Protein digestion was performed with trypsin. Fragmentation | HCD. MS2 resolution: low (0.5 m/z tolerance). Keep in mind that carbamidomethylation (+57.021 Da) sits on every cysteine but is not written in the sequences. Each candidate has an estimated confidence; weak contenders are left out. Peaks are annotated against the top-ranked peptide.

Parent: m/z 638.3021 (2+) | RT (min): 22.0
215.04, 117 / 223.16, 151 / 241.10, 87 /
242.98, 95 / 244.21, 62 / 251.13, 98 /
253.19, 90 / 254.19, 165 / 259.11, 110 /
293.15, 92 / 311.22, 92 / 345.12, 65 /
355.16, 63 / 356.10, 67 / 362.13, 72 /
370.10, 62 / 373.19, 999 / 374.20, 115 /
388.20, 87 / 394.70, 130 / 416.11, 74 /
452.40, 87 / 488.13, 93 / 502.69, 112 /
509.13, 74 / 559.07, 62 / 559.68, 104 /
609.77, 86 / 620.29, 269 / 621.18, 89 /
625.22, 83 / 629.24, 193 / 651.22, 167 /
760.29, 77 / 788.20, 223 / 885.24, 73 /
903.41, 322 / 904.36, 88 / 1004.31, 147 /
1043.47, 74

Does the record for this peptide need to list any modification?
Negative.

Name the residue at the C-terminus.
Residue: arginine (R).

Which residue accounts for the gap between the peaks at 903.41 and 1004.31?
The spacing comes out at 100.90. That corresponds to threonine (T), residue mass 101.05.

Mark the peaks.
[(254.19, "b3-H2O+"), (259.11, "y2-NH3+"), (345.12, "a4+"), (373.19, "y3+ or b4+"), (394.70, "y6++ or b7++"), (452.40, "y7++ or b8++"), (488.13, "y4+ or b5+"), (502.69, "y8++"), (559.07, "y9++"), (609.77, "y10++"), (625.22, "b6+"), (629.24, "precursor-H2O++"), (651.22, "y5+"), (760.29, "a7+"), (788.20, "y6+ or b7+"), (903.41, "y7+"), (904.36, "y7+ iso1"), (1004.31, "y8+")]

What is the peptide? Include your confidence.
  GTLTDHYDPTR (almost certain, 99%)

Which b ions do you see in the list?
b6.

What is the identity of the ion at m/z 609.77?
At m/z 609.77: y10++, corresponding to the last 10 residues (TLTDHYDPTR), charge 2+.